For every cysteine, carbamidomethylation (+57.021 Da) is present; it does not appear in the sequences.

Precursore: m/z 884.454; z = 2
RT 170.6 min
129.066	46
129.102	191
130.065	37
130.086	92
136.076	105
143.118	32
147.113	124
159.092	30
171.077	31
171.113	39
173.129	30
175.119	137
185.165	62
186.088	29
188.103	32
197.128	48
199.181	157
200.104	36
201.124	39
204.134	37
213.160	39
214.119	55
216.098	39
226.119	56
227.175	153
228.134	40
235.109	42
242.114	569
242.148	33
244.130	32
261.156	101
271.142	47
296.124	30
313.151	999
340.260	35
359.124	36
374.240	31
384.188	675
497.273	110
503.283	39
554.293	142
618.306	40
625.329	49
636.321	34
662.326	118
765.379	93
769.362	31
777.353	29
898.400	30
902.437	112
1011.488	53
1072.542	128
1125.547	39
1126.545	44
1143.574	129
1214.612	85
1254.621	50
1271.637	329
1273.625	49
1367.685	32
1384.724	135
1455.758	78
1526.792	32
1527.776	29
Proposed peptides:
- [Acetyl]-AQAALGAAGLHFDELNK: 99%
PTMs: acetylation on the N-terminus
Chemical formula: C78H122N22O25
Matched intensity: 76%
Precursor neutral mass: 1766.893 Da
Annotation: 129.066 -> internal-GA, 129.102 -> y1-18, 130.086 -> y1-17, 143.118 -> internal-LG-28, 147.113 -> y1, 171.113 -> internal-LG, 200.104 -> internal-QA, 214.119 -> a2, 228.134 -> internal-LN, 242.114 -> b2, 242.148 -> internal-ALG, 244.130 -> y2-17, 261.156 -> y2, 271.142 -> internal-QAA, 296.124 -> b3-17, 313.151 -> b3, 374.240 -> y3, 384.188 -> b4, 497.273 -> b5, 503.283 -> y4, 554.293 -> b6, 618.306 -> y5, 625.329 -> b7, 636.321 -> y12^2+, 765.379 -> y6, 902.437 -> y7, 1072.542 -> y9, 1126.545 -> y10-17, 1143.574 -> y10, 1214.612 -> y11, 1254.621 -> y12-17, 1271.637 -> y12, 1367.685 -> y13-17, 1384.724 -> y13, 1455.758 -> y14, 1526.792 -> y15

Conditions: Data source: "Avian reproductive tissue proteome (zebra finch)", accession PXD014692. Species of origin: Taeniopygia guttata. Sample details: run type: fraction series; extract: RIPA buffer protein extract, SDS-PAGE in-gel tryptic digest. Peptides were generated by digestion with trypsin. Fragmentation by HCD; spectra measured on Q Exactive.